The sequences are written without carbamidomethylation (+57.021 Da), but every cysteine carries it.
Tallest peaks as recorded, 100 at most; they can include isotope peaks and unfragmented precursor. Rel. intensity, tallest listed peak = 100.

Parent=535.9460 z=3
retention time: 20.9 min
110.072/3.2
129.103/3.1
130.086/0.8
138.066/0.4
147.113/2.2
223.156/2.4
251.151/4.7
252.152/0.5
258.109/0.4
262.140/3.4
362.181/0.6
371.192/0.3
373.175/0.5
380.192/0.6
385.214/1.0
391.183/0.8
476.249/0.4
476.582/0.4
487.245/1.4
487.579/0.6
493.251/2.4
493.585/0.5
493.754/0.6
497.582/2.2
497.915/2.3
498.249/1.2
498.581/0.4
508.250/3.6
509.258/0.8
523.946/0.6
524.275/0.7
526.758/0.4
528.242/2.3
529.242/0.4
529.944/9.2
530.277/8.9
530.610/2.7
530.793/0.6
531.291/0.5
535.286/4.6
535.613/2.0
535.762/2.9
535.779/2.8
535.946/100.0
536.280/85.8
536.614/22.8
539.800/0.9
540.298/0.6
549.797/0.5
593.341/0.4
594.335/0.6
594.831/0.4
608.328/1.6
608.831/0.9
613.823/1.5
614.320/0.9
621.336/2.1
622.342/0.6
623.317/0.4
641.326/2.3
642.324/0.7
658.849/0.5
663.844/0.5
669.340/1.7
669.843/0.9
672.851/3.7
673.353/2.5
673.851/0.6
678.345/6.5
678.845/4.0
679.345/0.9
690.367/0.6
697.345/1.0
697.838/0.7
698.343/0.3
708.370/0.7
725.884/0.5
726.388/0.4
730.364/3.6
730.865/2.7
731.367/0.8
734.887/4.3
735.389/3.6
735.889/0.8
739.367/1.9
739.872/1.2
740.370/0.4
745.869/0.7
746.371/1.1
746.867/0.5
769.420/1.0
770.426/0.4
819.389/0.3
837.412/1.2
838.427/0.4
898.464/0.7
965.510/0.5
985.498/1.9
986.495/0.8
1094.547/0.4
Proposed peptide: HLEGAISEKLHEDK
Posterior probability: 0.99
Other candidates: n/a
Chemical formula: C69H112N20O24
Calculated mass: 1604.8158 Da
Intensity explained: 90%
Order not fixed by the main ion series: G4-A5
Assignments:
mz,ion
110.072,imm(H)
129.103,y1-H2O
130.086,y1-NH3
147.113,y1
223.156,a2
251.151,b2
252.152,b2 iso1
258.109,internal EGA
262.140,y2
362.181,b3-H2O
371.192,internal LEGA
373.175,y3-H2O
380.192,b3
385.214,y6++
391.183,y3
493.251,y8++
493.754,y8++ iso1
508.250,b5
509.258,b5 iso1
528.242,y4
529.242,y4 iso1
529.944,prec-H2O+++
530.277,prec-H2O+++ iso1
530.610,prec-H2O+++ iso2
530.793,b10-H2O++
531.291,b10-H2O++ iso1
535.946,prec+++
536.280,prec+++ iso1
536.614,prec+++ iso2
539.800,b10++
540.298,b10++ iso1
549.797,y9++
593.341,a6
608.328,b11++
608.831,b11++ iso1
613.823,y11++
614.320,y11++ iso1
621.336,b6
622.342,b6 iso1
623.317,y5-H2O
641.326,y5
642.324,y5 iso1
663.844,b12-H2O++
669.340,y12-H2O++
669.843,y12-H2O++ iso1
672.851,b12++
673.353,b12++ iso1
673.851,b12++ iso2
678.345,y12++
678.845,y12++ iso1
679.345,y12++ iso2
708.370,b7
725.884,y13-H2O++
726.388,y13-H2O++ iso1
730.364,b13++
730.865,b13++ iso1
731.367,b13++ iso2
734.887,y13++
735.389,y13++ iso1
735.889,y13++ iso2
769.420,y6
770.426,y6 iso1
837.412,b8
898.464,y7
965.510,b9
985.498,y8
986.495,y8 iso1

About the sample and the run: Conditions of this sample: run type: standard. The method of fragmentation was HCD. Source: synthetic peptides.